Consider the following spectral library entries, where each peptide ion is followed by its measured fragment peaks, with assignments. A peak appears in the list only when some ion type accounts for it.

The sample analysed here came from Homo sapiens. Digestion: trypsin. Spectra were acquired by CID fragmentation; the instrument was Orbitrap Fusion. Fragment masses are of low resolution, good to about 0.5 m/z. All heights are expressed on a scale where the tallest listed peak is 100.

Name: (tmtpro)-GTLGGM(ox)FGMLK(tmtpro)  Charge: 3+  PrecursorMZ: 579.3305
838.48 [3%] b6 M+1
837.40 [9%] b6
752.56 [3%] y4
695.59 [3%] y3
643.60 [100%] b10++
586.74 [33%] b9++
565.46 [8%] y2 M+1
564.44 [41%] y2
548.43 [7%] a3
521.45 [85%] b8++
452.34 [13%] y1 M+1
451.33 [78%] y1
450.41 [18%] y5++
Estimated probability: 99%

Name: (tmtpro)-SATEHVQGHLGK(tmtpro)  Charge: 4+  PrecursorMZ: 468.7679
694.42 [4%] b4 M+1
693.40 [14%] b4
626.58 [100%] b9++
622.50 [7%] y3 M+1
621.49 [12%] y3
590.70 [14%] y8++
564.31 [4%] b3
557.99 [16%] b8++
521.98 [24%] y7++
509.35 [16%] y2 M+1
508.35 [73%] y2
463.33 [6%] b2
452.39 [6%] y1 M+1
451.35 [20%] y1
418.11 [37%] b9+++
415.83 [29%] b5++
394.05 [28%] y8+++
311.30 [20%] y3++
Estimated probability: 99%

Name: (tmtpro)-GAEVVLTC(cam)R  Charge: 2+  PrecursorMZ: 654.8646
876.59 [6%] y7
874.57 [8%] b6 M+1
873.63 [18%] b6
761.46 [8%] b5 M+1
760.47 [21%] b5
747.58 [8%] y6
661.37 [6%] b4
645.72 [21%] precursor-H2O++
562.31 [16%] b3
418.29 [6%] y3-H2O
416.37 [12%] b2-H2O M+1
415.40 [100%] b2-H2O
318.05 [8%] y2-NH3
Estimated probability: 98%

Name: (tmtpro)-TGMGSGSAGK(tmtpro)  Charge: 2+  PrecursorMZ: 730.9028
1056.62 [13%] y9 M+1
1055.64 [57%] y9
1010.52 [18%] b9
999.56 [6%] y8 M+1
998.58 [17%] y8
954.49 [8%] b8 M+1
953.50 [28%] b8
935.49 [7%] b8-H2O
882.44 [20%] b7
868.51 [15%] y7 M+1
867.49 [48%] y7
810.48 [15%] y6
795.38 [8%] b6
738.42 [8%] b5
724.44 [6%] y5 M+1
723.45 [24%] y5
722.01 [100%] precursor-H2O++
710.46 [7%] a5
666.41 [11%] y4
651.49 [15%] b4
595.35 [11%] b3 M+1
594.40 [33%] b3
579.32 [22%] y3
566.37 [9%] a3
508.32 [41%] y2
463.24 [7%] b2
451.38 [17%] y1
406.24 [30%] b1
378.34 [5%] a1
362.26 [8%] y5++
Estimated probability: 99%

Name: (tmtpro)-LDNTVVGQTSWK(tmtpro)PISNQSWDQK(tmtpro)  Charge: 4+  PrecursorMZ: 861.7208
1507.81 [11%] y10 M+1
1506.84 [17%] y10
1106.53 [5%] y13++
1074.81 [13%] b14++
1063.30 [12%] y12++
969.85 [100%] b12++
947.60 [6%] b6 M+1
946.55 [11%] b6
880.39 [5%] y4
847.47 [12%] b5
744.62 [10%] b11-H2O++
695.35 [5%] y3 M+1
694.38 [14%] y3
619.36 [4%] a3
617.06 [24%] b9++
579.39 [8%] y2
451.41 [10%] y1
Estimated probability: 99%